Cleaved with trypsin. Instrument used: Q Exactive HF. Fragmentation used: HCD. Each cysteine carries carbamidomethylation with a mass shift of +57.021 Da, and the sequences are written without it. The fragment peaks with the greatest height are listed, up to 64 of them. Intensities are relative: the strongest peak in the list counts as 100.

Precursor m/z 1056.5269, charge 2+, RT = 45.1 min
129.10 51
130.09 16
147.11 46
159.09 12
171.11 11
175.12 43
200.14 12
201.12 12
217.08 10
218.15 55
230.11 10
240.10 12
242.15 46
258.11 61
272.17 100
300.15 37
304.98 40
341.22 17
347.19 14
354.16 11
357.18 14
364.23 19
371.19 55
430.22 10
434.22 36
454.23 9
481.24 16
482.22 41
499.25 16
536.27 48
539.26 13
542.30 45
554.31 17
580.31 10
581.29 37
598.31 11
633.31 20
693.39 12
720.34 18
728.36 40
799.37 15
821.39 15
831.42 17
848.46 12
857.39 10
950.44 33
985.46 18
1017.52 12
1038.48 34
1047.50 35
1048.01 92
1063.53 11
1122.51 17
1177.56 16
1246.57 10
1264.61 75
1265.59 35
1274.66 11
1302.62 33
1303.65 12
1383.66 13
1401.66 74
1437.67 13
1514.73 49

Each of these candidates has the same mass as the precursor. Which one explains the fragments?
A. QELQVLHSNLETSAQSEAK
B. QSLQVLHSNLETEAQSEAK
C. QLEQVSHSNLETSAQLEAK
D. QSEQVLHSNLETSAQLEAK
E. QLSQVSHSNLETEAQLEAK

QELQVLHSNLETSAQSEAK, choice A. Matched b and y ions per candidate: 18 for A, 5 for B, 10 for C, 5 for D and 4 for E.

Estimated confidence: almost certain
Identified fragments: y1+ (147.11), y2+ (218.15), y3+ (347.19), y4+ (434.22), y6+ (633.31), y7+ (720.34), y8+ (821.39), y9+ (950.44), y10+ (1063.53), y11+ (1177.56), y12+ (1264.61), y13+ (1401.66), y14+ (1514.73), b2+ (258.11), b3+ (371.19), b4+ (499.25), b5+ (598.31), b7+ (848.46), y1-H2O+ (129.10), y1-NH3+ (130.09), y2-H2O+ (200.14), y2-NH3+ (201.12), y12-H2O+ (1246.57), y13-H2O+ (1383.66), b2-H2O+ (240.10), b3-NH3+ (354.16), b4-H2O+ (481.24), b4-NH3+ (482.22), b5-H2O+ (580.31), b5-NH3+ (581.29), b6-H2O+ (693.39), b7-NH3+ (831.42), b11-NH3+ (1274.66), a2+ (230.11), p-H2O++ (1047.50), p-NH3++ (1048.01), int(SE) (217.08), int(LQ) (242.15), int(LQV) (341.22), int(NLE) (357.18)